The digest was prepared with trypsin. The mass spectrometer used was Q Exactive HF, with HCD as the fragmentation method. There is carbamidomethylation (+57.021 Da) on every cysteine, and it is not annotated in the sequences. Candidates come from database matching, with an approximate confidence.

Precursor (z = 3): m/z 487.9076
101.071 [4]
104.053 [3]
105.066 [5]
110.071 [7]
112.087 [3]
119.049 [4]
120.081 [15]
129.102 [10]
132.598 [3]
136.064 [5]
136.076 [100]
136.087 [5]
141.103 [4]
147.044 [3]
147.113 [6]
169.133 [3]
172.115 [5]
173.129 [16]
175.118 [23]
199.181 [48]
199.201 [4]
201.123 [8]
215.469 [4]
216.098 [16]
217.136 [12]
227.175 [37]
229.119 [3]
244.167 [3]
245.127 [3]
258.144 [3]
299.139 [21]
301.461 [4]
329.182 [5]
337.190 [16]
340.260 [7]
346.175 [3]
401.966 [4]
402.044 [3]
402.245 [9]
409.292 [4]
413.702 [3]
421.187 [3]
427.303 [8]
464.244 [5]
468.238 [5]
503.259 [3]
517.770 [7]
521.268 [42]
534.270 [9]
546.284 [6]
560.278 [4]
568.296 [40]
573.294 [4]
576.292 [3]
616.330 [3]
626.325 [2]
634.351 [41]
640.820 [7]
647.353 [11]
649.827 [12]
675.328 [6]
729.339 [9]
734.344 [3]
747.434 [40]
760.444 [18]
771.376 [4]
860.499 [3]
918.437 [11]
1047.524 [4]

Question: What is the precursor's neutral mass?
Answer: Taking the proton mass 1.00728 off the m/z and then multiplying by 3 gives 1460.701 Da.

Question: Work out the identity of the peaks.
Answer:
m/z 175.118: y1+
m/z 402.245: y3+
m/z 337.190: y5++
m/z 468.238: y7++
m/z 517.770: y8++
m/z 568.296: y9++
m/z 649.827: y10++
m/z 771.376: y6-NH3+
m/z 918.437: y7-NH3+
m/z 640.820: y10-H2O++
m/z 299.139: a2+
m/z 112.087: immonium R-NH3
m/z 120.081: immonium F
m/z 136.076: immonium Y

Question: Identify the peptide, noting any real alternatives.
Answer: YYTVFDRDLNR (prob. 0.99)
Another precursor seems to contribute: SQLLIMDR (2+), giving b2+ 216.098, b3+ 329.182, y3+ 421.187, y4+ 534.270, y5+ 647.353